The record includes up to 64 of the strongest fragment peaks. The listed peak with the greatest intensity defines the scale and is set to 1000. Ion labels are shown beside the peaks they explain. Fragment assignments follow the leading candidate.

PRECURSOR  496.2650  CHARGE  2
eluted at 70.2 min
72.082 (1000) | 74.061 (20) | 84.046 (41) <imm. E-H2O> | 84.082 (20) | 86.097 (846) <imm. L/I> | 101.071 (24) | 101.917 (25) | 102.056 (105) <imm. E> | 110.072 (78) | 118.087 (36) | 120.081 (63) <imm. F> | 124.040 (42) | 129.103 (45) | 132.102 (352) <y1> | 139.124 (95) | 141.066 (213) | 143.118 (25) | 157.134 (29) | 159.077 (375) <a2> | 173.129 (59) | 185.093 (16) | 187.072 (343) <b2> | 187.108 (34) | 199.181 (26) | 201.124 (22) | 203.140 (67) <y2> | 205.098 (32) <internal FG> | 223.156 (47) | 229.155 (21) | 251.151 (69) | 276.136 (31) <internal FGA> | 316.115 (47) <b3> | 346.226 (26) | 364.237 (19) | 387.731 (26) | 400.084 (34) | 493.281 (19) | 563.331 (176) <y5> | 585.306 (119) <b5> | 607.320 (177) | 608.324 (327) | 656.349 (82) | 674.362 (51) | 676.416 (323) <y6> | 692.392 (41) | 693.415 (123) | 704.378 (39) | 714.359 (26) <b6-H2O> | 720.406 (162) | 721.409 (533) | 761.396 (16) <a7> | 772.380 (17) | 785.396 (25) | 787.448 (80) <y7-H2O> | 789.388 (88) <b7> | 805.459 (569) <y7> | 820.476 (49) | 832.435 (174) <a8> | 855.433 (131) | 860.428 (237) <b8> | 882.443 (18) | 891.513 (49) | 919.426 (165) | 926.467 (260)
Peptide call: GEELRFGAI
Certainty: 99%
Elemental formula: C44H70N12O14
Calculated monoisotopic mass: 990.5134 Da
Precursor error: +2.0 ppm
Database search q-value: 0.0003
Taxon: Homo sapiens
Residues the ladder does not order: G1-E2, F6-G7

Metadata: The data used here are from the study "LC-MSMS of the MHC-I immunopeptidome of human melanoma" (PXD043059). The origin of the sample is Homo sapiens. The sample: extract: MHC class I immunoprecipitated peptides. Protease treatment was omitted before the peptides were measured. Acquisition instrument: orbitrap.